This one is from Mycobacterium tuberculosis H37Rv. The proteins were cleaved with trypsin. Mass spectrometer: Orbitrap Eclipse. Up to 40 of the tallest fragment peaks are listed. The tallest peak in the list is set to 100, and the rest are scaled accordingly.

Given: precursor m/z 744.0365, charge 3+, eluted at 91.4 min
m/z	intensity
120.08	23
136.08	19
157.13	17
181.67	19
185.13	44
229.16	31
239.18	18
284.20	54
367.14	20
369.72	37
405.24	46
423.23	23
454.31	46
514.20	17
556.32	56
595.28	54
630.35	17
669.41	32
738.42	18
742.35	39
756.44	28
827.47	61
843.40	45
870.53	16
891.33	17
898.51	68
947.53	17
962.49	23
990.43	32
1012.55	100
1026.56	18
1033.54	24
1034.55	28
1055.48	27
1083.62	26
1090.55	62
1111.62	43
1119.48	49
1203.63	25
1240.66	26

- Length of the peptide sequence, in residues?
  The peptide is 21 residues long.

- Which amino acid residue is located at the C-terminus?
  The residue is leucine or isoleucine (L/I).

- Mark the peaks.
  y2 +PI 229.16
y4 +GH 423.23
y6 +GD 595.28
y7 +F 742.35
y8 +T 843.40
y9 +M[Oxidation] 990.43
y10 +E 1119.48
b4 454.31
b6 +SQ 669.41
b7 +S 756.44
b8 +A 827.47
b9 +A 898.51
b10 +N 1012.55
b11 +V 1111.62
b11(2+) 556.32
b12 +E 1240.66
y10-64 1055.48
b7-18 738.42
b7-18(2+) 369.72
b8-18(2+) 405.24
a11 1083.62
int AL-28 157.13
int AL 185.13
int GDGH 367.14
Imm-F 120.08

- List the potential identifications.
  RALLSQSAANVEM[Oxidation]TFGDGHPI (very strong, 99%)

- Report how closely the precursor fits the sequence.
  The error is +1.3 ppm relative to the theoretical m/z of 744.0355.

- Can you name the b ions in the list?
  b4, b6, b7, b8, b9, b10, b11 and b12.